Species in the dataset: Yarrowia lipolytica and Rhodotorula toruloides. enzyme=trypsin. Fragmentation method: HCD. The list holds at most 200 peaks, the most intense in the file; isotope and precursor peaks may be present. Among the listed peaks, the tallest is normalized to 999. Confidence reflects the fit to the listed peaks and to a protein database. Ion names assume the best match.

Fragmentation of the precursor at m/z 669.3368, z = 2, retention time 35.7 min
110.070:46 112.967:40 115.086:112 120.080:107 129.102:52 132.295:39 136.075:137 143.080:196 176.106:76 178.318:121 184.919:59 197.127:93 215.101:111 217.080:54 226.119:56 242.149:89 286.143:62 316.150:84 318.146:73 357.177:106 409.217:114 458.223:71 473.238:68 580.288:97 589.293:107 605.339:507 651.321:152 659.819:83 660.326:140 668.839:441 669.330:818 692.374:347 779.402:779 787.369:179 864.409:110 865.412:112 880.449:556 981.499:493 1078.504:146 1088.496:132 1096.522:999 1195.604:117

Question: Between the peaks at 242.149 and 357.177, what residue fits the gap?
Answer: Gap: 115.028 | Match: aspartate (D) | Residue mass: 115.027

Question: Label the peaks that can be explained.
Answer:
| m/z | ion |
|---|---|
| 409.217 | y3 +AYR |
| 605.339 | y5 +PV |
| 692.374 | y6 +S |
| 779.402 | y7 +S |
| 880.449 | y8 +T |
| 981.499 | y9 +T |
| 1096.522 | y10 +D |
| 1195.604 | y11 +V |
| 143.080 | b2 +AA |
| 242.149 | b3 +V |
| 357.177 | b4 +D |
| 458.223 | b5 +T |
| 1078.504 | y10-H2O |
| 589.293 | y11-H2O²⁺ |
| 115.086 | a2 |
| 660.326 | precursor-H2O²⁺ |
| 197.127 | internal-PV |
| 215.101 | internal-VD |
| 217.080 | internal-DT |
| 316.150 | internal-VDT |
| 136.075 | imm Y |

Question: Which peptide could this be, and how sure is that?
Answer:
1) AAVDTTSSPVAYR, very strong, 99%

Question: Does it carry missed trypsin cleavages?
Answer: Missed cleavages: none.

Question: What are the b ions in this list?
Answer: b2, b3, b4 and b5.